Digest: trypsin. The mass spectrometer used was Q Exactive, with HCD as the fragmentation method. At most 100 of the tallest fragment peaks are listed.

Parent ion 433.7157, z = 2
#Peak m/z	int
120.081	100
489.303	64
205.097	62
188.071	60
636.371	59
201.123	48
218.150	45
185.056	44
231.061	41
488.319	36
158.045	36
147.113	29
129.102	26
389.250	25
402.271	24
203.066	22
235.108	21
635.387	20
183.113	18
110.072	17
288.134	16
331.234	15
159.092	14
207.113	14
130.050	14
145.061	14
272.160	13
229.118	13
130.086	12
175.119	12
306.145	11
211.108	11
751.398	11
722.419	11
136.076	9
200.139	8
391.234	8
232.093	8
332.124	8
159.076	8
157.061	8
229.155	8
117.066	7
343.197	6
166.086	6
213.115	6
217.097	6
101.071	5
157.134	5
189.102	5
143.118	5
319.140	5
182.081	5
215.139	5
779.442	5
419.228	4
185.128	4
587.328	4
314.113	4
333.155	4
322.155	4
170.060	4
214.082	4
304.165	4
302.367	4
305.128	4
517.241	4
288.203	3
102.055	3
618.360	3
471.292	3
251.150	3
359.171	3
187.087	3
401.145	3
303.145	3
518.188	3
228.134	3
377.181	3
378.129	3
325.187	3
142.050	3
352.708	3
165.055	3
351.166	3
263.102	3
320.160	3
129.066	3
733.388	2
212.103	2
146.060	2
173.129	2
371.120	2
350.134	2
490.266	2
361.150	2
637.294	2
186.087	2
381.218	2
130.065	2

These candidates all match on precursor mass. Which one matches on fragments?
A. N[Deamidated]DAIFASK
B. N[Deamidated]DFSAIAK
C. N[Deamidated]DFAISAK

Choice B, N[Deamidated]DFSAIAK.

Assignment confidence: near certain, 99%
Matched peaks:
120.081  immonium F
129.102  y1-H2O
130.086  y1-NH3
147.113  y1
200.139  y2-H2O
201.123  y2-NH3
203.066  a2
218.150  y2
231.061  b2
272.160  int. SAI
288.134  int. FSA-H2O
306.145  int. FSA
331.234  y3
343.197  int. SAIA
350.134  a3
378.129  b3
402.271  y4
419.228  int. FSAI
471.292  y5-H2O
489.303  y5
518.188  b5-H2O
618.360  y6-H2O
636.371  y6
733.388  y7-H2O
751.398  y7